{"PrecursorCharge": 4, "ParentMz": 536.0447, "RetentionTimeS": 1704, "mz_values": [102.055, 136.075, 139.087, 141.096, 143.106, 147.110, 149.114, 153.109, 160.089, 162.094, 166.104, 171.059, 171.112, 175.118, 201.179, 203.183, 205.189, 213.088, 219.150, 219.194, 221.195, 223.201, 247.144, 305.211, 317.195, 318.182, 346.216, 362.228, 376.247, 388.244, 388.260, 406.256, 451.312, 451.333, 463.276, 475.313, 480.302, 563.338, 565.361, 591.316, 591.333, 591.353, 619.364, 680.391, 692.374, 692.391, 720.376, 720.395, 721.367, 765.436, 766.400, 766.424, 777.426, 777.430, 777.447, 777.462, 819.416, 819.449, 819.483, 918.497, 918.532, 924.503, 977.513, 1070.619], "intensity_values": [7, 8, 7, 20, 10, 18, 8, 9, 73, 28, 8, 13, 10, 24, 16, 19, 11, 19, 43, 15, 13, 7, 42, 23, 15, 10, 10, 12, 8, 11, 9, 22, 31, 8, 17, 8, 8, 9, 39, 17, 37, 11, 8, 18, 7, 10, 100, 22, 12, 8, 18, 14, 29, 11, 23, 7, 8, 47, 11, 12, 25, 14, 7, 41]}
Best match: (itraq8)-TGQEVVFVAEPDNK(itraq8) (confidence 99%)
Monoisotopic mass: 2140.1626 Da; Explained intensity: 34%; Cleavages seen: 11 of 13; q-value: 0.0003; Protein match: Dolichyl-diphosphooligosaccharide--protein glycosyltransferase subunit 2 (Rpn2, Q9DBG6); Residues: 443-456; Taxon: Mus musculus; Precursor neutral mass: 2140.150 Da
Fragment matches:
102.055: Imm-E
305.211: cleaved tag
406.256: b1
451.312: y1
463.276: b2
563.338: a3
565.361: y2
591.333: b3
680.391: y3
720.376: b4
777.447: y4
819.449: b5
918.532: b6
977.513: y6

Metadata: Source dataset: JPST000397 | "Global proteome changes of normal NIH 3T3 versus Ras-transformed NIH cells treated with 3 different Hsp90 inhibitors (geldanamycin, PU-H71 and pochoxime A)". This one is from Mus musculus. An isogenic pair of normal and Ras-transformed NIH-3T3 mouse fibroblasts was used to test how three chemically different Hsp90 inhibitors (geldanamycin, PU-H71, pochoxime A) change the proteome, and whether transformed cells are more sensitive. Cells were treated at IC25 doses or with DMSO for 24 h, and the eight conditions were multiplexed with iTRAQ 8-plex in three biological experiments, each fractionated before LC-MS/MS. Experimental condition: material: cultured fibroblast cells; time: 24 h treatment; medium: DMEM with 10% fetal bovine serum; mixed in run: normal NIH-3T3 and Ras-transformed NIH-3T3 cells treated with vehicle (DMSO), geldanamycin, PU-H71 or pochoxime A. The proteins were cleaved with trypsin. MS used: TripleTOF 5600.